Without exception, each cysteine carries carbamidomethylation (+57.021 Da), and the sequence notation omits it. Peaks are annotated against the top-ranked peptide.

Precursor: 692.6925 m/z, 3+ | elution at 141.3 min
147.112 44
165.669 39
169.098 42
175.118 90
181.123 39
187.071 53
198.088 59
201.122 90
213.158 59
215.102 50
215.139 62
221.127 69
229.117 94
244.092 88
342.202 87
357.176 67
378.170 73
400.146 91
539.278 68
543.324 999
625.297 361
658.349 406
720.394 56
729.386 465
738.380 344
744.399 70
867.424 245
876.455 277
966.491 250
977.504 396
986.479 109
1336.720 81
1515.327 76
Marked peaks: 175.12 y1 | 543.32 y5 | 658.35 y6 | 729.39 y7 | 876.46 y8 | 977.50 y9 | 986.48 b9 | 400.15 b4-H2O | 187.07 int. AN(+0.98) | 201.12 int. SL | 213.16 int. VI | 215.14 int. IT | 229.12 int. LD | 244.09 int. DQ | 342.20 int. LLD | 357.18 int. LDQ
Assignment: DSQSLLDQVITFAN(+0.98)GPLTR
Probability correct: 0.90
Mods: deamidation on N14; Elemental formula: C90H146N24O32; Theoretical neutral mass: 2075.0535 Da; Error: +1.0 ppm; Matched intensity: 64%; Backbone bonds with an ion: 7 of 18; Order not fixed by the main ion series: D1-V9, G15-T18

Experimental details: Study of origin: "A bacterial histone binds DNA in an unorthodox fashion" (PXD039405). The sample: organism: Bdellovibrio bacteriovorus; material: cells; extract: whole cell extract; method: Q Exactive, HCD, 120 min gradient. Enzyme: trypsin. Which fragmentation method? HCD.